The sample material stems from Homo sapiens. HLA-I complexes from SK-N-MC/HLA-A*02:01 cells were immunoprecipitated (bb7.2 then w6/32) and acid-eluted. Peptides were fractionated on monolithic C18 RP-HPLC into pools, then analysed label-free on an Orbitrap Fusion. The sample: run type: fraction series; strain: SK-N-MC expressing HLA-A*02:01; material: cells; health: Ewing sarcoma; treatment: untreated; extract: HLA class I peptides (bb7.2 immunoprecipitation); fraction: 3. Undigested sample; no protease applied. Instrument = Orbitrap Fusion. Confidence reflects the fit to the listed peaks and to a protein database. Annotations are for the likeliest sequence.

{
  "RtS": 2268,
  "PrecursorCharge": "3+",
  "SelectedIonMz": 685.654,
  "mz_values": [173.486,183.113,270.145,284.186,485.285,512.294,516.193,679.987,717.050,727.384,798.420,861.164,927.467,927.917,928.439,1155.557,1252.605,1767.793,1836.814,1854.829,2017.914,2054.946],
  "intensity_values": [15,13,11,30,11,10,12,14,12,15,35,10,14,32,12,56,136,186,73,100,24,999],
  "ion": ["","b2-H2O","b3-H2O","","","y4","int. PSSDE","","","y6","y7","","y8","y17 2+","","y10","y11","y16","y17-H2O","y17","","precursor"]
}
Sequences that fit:
1) VTSPSSDEPPMEASQSHLR - 0.90
Modified residues: none | Molecular formula: C84H135N25O33S | Bond coverage: 8 of 18 | From protein: Eukaryotic translation initiation factor 4E-binding protein 1 (EIF4EBP1, Q13541) | Protein's organism: Homo sapiens